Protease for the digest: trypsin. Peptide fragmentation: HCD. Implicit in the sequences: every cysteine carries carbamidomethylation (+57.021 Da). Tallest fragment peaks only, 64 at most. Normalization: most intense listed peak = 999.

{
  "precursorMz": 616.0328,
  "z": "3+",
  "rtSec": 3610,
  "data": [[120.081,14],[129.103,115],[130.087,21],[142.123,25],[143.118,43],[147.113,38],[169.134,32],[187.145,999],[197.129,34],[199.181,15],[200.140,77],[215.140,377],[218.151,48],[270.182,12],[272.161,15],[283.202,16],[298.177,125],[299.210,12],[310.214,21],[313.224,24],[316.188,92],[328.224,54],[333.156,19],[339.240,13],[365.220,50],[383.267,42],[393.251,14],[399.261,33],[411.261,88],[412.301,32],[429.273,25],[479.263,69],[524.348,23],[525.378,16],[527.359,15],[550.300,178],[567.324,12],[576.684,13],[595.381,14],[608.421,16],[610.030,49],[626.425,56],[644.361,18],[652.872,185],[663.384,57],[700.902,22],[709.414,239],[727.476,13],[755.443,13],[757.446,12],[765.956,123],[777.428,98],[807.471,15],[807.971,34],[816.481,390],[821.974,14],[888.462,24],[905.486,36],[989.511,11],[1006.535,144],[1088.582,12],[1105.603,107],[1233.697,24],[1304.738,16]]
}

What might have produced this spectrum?
1. TLTLIAKVTQNLANFAK, probability 99%

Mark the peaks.
147.11,y1
218.15,y2
365.22,y3
479.26,y4
550.30,y5
663.38,y6
777.43,y7
905.49,y8
1006.54,y9
1105.60,y10
1233.70,y11
1304.74,y12
652.87,y12²⁺
709.41,y13²⁺
765.96,y14²⁺
816.48,y15²⁺
215.14,b2
316.19,b3
429.27,b4
129.10,y1-H2O
130.09,y1-NH3
200.14,y2-H2O
888.46,y8-NH3
989.51,y9-NH3
1088.58,y10-NH3
644.36,y12-NH3²⁺
700.90,y13-NH3²⁺
757.45,y14-NH3²⁺
807.47,y15-H2O²⁺
807.97,y15-NH3²⁺
197.13,b2-H2O
298.18,b3-H2O
411.26,b4-H2O
524.35,b5-H2O
595.38,b6-H2O
187.15,a2
610.03,precursor-H2O³⁺
299.21,internal AKV
310.21,internal LTL-H2O
313.22,internal IAK
328.22,internal LTL
333.16,internal ANF
399.26,internal TLIA
120.08,imm. F